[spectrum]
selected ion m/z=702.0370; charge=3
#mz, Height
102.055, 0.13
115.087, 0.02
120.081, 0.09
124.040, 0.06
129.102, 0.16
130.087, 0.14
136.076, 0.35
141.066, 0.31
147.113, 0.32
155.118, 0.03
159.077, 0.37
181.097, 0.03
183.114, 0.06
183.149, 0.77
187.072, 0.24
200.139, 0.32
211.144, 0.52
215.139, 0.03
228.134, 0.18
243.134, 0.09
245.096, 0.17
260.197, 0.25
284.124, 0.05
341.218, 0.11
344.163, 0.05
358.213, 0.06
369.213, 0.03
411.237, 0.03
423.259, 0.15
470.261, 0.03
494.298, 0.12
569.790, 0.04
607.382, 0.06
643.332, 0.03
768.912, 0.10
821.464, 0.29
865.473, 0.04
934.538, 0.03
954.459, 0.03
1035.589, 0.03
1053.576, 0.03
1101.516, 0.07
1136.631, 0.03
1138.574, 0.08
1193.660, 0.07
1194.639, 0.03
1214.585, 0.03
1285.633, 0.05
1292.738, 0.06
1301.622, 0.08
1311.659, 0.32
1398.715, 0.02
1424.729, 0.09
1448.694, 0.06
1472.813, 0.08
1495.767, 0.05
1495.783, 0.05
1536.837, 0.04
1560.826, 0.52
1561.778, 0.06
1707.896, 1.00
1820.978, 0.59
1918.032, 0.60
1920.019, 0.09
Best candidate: GEPLFPRLEAEEEIAYIK, toss-up, 50% or GEPLFPRIEAEEEIAYIK, toss-up, 50%
Fragment assignments, assuming the first: {"147.113": "y1", "260.197": "y2", "423.259": "y3", "494.298": "y4", "607.382": "y5", "865.473": "y7", "1560.826": "y13", "1707.896": "y14", "1820.978": "y15", "1918.032": "y16", "187.072": "b2", "284.124": "b3", "129.102": "y1-H2O", "130.087": "y1-NH3", "159.077": "a2", "183.149": "int PL-CO", "211.144": "int PL", "215.139": "int LE-CO", "243.134": "int LE", "358.213": "int PLF", "102.055": "imm(E)", "120.081": "imm(F)", "136.076": "imm(Y)"}

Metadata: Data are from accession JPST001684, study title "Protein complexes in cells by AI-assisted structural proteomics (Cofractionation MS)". Biological source: Bacillus subtilis subsp. subtilis str. 168. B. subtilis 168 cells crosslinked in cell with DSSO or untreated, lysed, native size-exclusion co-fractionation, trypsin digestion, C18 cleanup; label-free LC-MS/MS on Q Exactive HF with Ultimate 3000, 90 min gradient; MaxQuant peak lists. Recorded for this sample: strain: 168. The peptides come from proteins digested with trypsin.